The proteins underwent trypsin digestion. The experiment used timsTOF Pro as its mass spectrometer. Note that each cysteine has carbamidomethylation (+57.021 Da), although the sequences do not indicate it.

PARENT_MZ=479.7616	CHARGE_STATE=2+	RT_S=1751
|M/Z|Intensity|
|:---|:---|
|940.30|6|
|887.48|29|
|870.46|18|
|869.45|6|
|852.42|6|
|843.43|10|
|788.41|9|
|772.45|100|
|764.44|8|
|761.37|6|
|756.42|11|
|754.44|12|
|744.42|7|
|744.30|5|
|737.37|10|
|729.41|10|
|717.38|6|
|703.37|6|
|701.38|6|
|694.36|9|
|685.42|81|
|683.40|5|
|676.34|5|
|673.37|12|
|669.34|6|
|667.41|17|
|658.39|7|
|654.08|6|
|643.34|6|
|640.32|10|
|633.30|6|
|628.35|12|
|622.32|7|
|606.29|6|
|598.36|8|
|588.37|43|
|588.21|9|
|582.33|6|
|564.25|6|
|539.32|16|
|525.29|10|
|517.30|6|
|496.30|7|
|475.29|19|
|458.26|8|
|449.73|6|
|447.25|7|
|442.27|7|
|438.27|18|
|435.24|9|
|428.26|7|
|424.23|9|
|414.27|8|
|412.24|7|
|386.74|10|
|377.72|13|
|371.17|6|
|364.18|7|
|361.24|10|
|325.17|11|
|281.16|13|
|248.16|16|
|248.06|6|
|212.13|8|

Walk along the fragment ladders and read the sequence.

At charge 2+, a precursor m/z of 479.7616 gives a neutral mass of 957.509 Da.

y series from the C-terminal end, starting value H2O + H+ (19.018):
y2 248.16: +229.14 = possibly K + T
y3 361.24: +113.08 = L/I
y4 475.29: +114.05 = N
y5 588.37: +113.08 = L/I
y6 685.42: +97.05 = P
y7 772.45: +87.03 = S
y8 887.48: +115.03 = D
Difference between MH+ and the last y ion: 71.04 = A

What the steps support is ADSPLNL(229.14 Da); they leave the rest open. L stands for leucine or isoleucine, which have the same mass.

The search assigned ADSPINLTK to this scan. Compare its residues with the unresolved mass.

TK weighs 229.143, for the gap of 229.14.
Its calculated mass is 957.513 Da, and the precursor gives 957.509.

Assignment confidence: 99%
Matched peaks:
y2: 248.16
y3: 361.24
y4: 475.29
y5: 588.37
y6: 685.42
y7: 772.45
y7++: 386.74
y8: 887.48
y4-NH3: 458.26
y6-H2O: 667.41
y7-H2O: 754.44
y7-H2O++: 377.72
y8-H2O: 869.45
y8-NH3: 870.46
y8-H2O++: 435.24
internal PINLT: 539.32